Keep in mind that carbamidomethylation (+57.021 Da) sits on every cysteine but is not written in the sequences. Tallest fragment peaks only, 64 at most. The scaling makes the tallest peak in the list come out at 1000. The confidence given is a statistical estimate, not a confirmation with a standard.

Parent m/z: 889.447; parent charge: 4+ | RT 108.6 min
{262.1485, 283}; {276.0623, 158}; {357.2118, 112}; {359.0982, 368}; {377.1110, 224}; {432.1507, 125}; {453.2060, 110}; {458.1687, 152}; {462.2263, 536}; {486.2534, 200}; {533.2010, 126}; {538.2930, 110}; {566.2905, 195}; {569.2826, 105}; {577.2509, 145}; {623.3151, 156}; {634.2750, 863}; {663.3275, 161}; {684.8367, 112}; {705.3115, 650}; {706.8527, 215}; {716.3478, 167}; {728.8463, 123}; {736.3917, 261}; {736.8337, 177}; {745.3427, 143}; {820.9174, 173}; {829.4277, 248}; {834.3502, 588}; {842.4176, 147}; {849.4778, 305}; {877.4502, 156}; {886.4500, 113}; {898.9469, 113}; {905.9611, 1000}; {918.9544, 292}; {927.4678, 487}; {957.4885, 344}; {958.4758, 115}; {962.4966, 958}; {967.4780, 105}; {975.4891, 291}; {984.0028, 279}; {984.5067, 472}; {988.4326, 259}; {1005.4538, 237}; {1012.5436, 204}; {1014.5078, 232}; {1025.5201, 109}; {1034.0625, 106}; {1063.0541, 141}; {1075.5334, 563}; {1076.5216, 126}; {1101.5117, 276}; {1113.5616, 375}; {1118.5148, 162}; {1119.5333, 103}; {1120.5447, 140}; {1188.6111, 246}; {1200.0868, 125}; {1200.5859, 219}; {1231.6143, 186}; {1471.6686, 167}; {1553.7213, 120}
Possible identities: unknown
Precursor neutral mass: 3553.759 Da

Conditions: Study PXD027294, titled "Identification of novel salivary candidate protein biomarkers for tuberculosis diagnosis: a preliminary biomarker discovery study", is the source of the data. Source species: Homo sapiens. Experimental condition: material: saliva. The digest was prepared with trypsin. Recorded with HCD fragmentation (instrument: Q Exactive).